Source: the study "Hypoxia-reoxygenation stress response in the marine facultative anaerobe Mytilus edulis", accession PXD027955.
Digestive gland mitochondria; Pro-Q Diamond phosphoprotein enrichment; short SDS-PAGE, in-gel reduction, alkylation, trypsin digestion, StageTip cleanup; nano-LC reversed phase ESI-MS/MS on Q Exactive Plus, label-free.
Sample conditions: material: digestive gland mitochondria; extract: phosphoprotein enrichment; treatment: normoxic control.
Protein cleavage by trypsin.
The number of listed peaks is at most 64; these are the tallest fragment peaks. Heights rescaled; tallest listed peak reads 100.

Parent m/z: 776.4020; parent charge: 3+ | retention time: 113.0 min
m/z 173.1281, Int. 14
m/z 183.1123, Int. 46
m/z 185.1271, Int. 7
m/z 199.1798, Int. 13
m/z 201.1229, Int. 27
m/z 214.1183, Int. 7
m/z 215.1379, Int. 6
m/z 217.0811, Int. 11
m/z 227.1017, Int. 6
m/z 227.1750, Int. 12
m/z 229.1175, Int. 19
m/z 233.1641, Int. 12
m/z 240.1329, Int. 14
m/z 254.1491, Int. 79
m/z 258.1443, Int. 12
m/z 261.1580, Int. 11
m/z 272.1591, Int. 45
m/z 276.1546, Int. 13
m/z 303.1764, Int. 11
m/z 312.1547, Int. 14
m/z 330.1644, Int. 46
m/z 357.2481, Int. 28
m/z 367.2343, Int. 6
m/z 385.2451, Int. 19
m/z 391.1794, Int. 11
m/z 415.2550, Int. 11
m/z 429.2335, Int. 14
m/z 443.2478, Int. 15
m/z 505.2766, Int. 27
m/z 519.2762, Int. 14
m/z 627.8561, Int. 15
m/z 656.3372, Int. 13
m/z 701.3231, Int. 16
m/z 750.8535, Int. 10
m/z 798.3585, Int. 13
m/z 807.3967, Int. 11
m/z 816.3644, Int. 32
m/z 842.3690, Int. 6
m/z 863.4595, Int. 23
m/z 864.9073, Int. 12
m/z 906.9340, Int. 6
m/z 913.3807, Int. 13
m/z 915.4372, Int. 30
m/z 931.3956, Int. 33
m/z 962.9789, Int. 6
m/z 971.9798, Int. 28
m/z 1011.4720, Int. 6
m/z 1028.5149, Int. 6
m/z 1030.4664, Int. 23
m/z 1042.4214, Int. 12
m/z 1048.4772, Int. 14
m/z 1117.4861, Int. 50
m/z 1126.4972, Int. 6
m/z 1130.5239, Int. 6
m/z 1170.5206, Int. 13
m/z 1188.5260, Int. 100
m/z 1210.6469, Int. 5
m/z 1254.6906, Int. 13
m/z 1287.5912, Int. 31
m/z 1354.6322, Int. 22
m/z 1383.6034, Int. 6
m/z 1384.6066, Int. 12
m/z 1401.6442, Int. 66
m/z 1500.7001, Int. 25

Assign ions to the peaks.
276.1546: y2 +EK
391.1794: y3 +D
519.2762: y4 +K
656.3372: y5 +H
816.3644: y6 +C[Carbamidomethyl]
931.3956: y7 +D
1030.4664: y8 +V
1117.4861: y9 +S
1188.5260: y10 +A
1287.5912: y11 +V
1401.6442: y12 +N
701.3231: y12^2
1500.7001: y13 +V
750.8535: y13^2
807.3967: y14^2 +L
864.9073: y15^2 +D
915.4372: y16^2 +T
971.9798: y17^2 +L
1028.5149: y18^2 +I
201.1229: b2 +LS
272.1591: b3 +A
385.2451: b4 +I
258.1443: y2-H2O
798.3585: y6-H2O
913.3807: y7-H2O
1170.5206: y10-H2O
1384.6066: y12-NH3
906.9340: y16-NH3^2
962.9789: y17-H2O^2
183.1123: b2-H2O
254.1491: b3-H2O
367.2343: b4-H2O
173.1281: a2
357.2481: a4
185.1271: int. AI
199.1798: int. IL-CO
214.1183: int. VN
215.1379: int. LT
217.0811: int. TD
227.1750: int. IL
229.1175: int. DL
312.1547: int. LTD-H2O
330.1644: int. LTD
429.2335: int. TDLV
443.2478: int. ILTD

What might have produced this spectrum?
LSAILTDLVNVASVDC[Carbamidomethyl]HKDEK - high

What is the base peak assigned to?
The ion y10 gives the peak at m/z 1188.5260; it corresponds to the last 10 residues (ASVDCHKDEK), charge 1+.

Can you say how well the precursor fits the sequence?
That is an error of +0.1 ppm, since the calculated m/z is 776.4019.

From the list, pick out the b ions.
b2, b3 and b4.

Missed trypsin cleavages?
1 missed, following K18.